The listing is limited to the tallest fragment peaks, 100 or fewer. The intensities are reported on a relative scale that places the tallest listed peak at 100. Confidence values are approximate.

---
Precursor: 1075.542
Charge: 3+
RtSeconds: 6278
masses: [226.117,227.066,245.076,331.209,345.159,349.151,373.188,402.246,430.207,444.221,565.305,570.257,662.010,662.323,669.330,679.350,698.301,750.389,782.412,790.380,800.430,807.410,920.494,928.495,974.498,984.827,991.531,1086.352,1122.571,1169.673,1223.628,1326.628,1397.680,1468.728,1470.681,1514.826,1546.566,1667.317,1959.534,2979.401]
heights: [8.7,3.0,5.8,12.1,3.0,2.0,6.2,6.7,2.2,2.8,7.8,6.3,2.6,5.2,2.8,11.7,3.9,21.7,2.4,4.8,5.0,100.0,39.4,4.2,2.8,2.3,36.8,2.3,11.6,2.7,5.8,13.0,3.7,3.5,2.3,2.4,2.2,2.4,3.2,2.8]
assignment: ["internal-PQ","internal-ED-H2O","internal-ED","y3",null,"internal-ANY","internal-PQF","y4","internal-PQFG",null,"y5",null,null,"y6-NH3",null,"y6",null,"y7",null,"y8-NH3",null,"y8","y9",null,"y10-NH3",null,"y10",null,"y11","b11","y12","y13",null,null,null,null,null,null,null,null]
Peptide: KLPQFGGTVIQTEDEIAACTMAIGANYAGVR
Assignment confidence: 0.90
Modifications: none
Elemental formula: C140H226N38O45S2
Explained intensity: 84%
Backbone bonds with an ion: 12 of 30
Taxon: Priestia megaterium
Order not shown by the fragments: K1-Q11, T12-A18, G29-R31

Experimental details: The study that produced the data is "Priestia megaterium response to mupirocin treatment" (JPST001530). The sample under study is from Priestia megaterium NBRC 15308 = ATCC 14581. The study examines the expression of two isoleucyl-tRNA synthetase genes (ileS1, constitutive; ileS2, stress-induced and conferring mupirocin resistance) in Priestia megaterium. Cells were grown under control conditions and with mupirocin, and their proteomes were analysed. Experimental condition: strain: NBRC 15308 (ATCC 14581). Proteins were digested with trypsin. Measurements were performed with Q Exactive as the instrument.